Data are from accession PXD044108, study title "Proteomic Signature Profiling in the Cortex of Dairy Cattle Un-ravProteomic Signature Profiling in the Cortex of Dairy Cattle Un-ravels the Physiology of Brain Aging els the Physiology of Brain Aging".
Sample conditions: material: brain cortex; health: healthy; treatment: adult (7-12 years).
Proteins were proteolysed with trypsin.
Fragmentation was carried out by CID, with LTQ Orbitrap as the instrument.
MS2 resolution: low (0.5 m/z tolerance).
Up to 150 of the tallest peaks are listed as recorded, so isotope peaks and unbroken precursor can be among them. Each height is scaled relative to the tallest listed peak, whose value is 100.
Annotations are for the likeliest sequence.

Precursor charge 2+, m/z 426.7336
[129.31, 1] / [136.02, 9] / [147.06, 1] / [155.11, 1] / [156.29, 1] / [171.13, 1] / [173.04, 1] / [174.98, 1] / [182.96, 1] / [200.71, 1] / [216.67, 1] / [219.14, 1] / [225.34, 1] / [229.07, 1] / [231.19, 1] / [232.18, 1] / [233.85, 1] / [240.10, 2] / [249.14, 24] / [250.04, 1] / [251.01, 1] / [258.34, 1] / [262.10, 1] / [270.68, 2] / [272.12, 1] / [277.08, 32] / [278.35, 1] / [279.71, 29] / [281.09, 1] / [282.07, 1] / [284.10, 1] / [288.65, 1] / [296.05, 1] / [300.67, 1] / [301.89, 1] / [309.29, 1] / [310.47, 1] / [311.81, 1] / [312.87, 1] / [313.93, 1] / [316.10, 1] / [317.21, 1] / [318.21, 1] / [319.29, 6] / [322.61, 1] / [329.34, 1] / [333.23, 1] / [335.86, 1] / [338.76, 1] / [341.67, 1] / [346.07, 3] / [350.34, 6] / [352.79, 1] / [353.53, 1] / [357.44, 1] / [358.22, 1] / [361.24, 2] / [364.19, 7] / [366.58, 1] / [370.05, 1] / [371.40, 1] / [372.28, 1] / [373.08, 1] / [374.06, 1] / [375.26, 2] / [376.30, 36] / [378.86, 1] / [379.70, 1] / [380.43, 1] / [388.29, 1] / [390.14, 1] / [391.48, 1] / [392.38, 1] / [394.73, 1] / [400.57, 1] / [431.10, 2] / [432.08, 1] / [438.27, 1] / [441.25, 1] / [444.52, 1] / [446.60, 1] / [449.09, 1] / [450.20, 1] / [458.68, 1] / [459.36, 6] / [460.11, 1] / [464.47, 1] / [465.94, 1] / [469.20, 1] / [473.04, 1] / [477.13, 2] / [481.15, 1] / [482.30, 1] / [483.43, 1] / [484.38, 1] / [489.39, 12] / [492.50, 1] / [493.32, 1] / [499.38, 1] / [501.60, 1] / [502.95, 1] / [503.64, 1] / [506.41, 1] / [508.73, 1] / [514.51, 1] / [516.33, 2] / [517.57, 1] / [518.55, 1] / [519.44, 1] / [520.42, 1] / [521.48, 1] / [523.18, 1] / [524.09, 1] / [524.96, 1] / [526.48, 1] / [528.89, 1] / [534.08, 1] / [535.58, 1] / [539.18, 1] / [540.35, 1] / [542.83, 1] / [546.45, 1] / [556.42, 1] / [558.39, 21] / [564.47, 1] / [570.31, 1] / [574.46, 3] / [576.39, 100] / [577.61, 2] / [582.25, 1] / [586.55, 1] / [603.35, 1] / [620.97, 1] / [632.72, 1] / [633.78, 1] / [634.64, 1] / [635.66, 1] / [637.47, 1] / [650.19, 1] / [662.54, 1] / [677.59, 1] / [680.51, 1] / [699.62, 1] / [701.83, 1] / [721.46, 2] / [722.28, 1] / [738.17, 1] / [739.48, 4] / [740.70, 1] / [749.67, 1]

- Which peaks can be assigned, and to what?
  y_3+ +SGR 319.29, y_4+ +G 376.30, y_5+ +L 489.39, y_6+ +S 576.39, y_7+ +Y 739.48, b_2+ +LY 277.08, b_3+ +S 364.19, y_6-H2O+ 558.39, y_6-H2O++ 279.71, y_7-H2O+ 721.46, b_4-H2O+ 459.36, a_2+ 249.14, imm. Y 136.02, y_7-H2O+ isotope 722.28

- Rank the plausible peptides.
  LYSLGSGR (0.99)

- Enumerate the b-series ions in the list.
  b2 and b3.